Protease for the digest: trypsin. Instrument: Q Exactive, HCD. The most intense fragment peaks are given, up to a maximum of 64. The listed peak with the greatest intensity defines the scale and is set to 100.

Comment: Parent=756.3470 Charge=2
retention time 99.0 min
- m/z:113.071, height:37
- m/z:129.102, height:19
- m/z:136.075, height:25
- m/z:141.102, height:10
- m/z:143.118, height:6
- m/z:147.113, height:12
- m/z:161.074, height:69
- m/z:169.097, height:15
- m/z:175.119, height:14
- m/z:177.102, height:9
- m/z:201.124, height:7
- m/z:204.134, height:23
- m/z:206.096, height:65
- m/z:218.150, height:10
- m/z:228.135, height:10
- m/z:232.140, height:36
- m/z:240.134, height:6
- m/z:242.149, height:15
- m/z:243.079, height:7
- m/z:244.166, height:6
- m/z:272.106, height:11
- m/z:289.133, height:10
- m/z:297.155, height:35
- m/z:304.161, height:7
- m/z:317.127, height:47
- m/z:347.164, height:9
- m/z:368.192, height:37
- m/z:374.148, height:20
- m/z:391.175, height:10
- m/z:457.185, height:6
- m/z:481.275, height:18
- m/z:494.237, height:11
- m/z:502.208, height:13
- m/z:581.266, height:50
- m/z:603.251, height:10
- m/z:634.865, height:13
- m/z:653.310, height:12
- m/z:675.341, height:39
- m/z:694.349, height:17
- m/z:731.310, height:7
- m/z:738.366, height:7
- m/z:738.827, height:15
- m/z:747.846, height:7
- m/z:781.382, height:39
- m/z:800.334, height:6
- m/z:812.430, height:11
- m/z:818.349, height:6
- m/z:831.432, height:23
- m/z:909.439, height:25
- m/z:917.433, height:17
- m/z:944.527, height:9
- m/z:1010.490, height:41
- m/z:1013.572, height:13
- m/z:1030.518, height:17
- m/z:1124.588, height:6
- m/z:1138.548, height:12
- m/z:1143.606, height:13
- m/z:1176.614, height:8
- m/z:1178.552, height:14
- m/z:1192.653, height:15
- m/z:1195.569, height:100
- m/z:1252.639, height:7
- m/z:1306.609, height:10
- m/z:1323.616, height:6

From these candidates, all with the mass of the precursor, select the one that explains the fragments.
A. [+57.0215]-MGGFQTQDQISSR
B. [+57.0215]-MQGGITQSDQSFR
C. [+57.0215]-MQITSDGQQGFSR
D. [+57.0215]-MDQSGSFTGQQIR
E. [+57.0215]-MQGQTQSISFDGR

Candidate E: [+57.0215]-MQGQTQSISFDGR. Counting the matched b and y ions gives 2 for A, 6 for B, 4 for C, 2 for D and 18 for E.

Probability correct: 85%
Interpreted peaks: 175.119 is y1 | 232.140 is y2 | 347.164 is y3 | 494.237 is y4 | 581.266 is y5 | 694.349 is y6 | 781.382 is y7 | 909.439 is y8 | 1010.490 is y9 | 1138.548 is y10 | 1195.569 is y11 | 1323.616 is y12 | 317.127 is b2 | 374.148 is b3 | 502.208 is b4 | 603.251 is b5 | 731.310 is b6 | 818.349 is b7 | 1178.552 is y11-NH3 | 1306.609 is y12-NH3 | 653.310 is y12-H2O++ | 800.334 is b7-H2O | 161.074 is a1 | 289.133 is a2 | 201.124 is internal SI